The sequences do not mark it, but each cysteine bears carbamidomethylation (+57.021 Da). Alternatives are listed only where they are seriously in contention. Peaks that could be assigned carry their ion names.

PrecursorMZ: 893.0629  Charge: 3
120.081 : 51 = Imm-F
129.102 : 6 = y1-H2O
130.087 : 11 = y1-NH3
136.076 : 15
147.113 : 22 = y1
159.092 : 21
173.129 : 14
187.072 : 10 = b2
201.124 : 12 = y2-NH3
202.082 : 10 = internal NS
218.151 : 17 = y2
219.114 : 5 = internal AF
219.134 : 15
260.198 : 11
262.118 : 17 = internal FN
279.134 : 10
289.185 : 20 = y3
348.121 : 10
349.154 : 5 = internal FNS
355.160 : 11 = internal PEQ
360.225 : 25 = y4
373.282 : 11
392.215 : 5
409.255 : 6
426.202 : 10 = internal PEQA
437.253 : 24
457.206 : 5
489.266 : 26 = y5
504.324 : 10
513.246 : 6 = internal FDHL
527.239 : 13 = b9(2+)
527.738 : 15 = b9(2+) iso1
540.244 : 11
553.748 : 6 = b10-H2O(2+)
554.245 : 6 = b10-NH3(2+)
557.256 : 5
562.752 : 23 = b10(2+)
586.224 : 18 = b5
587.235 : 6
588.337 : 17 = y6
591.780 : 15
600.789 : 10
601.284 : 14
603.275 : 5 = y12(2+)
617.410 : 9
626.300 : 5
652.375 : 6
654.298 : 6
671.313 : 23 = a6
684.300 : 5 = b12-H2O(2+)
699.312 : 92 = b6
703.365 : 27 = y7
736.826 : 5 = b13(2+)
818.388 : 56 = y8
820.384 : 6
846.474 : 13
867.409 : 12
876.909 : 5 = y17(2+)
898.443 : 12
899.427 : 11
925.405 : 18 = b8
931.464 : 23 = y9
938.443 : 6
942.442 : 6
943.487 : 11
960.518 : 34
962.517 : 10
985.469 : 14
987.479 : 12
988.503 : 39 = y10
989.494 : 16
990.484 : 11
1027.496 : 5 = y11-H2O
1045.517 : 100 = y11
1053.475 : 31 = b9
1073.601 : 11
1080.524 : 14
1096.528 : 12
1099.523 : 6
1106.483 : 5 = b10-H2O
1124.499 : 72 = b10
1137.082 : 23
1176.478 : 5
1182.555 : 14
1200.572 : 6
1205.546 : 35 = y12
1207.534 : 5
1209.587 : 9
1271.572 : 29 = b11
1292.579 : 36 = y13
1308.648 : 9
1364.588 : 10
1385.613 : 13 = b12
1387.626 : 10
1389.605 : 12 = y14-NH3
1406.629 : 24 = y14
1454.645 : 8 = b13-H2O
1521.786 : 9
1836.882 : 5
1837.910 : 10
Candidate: GEFDHLPEQAFNSCGGLDDVEAAAK
Match probability: 99%
Alternatives: n/a
Molecular formula: C114H169N31O42S | Precursor error: -3.5 ppm | Share of listed intensity explained: 64% | Bonds covered: 20 of 24 | Order taken from the database: G1-E2, F3-H5, P7-E8

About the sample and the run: Digestion protease: trypsin. Fragment spectra were generated by HCD and measured on Q Exactive.